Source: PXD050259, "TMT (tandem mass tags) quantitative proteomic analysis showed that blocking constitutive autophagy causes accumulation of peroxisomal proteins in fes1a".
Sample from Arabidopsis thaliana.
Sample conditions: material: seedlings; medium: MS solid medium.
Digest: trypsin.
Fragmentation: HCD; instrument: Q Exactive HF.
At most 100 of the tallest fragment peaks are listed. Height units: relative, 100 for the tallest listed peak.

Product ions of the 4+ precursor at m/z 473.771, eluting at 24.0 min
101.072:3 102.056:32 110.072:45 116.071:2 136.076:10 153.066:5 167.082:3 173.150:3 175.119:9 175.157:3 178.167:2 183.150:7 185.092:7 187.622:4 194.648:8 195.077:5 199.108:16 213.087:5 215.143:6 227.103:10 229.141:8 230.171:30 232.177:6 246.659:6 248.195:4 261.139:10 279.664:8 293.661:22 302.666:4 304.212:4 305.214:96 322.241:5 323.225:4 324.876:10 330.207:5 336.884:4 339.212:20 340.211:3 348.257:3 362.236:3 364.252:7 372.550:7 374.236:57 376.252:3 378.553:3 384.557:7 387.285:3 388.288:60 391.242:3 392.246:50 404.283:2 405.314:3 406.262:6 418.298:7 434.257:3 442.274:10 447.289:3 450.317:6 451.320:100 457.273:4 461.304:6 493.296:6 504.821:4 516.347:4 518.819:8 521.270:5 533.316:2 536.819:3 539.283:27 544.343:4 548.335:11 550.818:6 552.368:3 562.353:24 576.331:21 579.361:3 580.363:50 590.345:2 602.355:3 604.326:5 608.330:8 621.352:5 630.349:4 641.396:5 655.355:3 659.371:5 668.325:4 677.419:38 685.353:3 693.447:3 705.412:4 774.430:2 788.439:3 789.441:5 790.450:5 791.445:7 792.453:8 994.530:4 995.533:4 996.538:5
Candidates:
1) [TMTpro]-SM[Oxidation]EK[TMTpro]DPEK[TMTpro] - confident, 99%
Elemental formula: C63[13C]21H141N13[15N]6O26S; Theoretical neutral mass: 1891.0543 Da; Explained intensity: 43%; Source protein: Chlorophyll a-b binding protein 6, chloroplastic (LHCA1, Q01667); Observed mass: 1891.055 Da; Order not fixed by the main ion series: none
Assignments: y1 +K[TMTpro] = 451.320, y2 +E = 580.363, y3 +P = 677.419, y3^2 = 339.212, b1 +[TMTpro]-S = 392.246, b2 +M[Oxidation] = 539.283, b3 +E = 668.325, b4^2 +K[TMTpro] = 550.818, b5^2 +D = 608.330, y2-H2O = 562.353, y3-H2O^2 = 330.207, y4-H2O = 774.430, b2-H2O = 521.270, b3-CH4SO = 604.326, a1 = 364.252, imm E = 102.056, intact tag = 305.214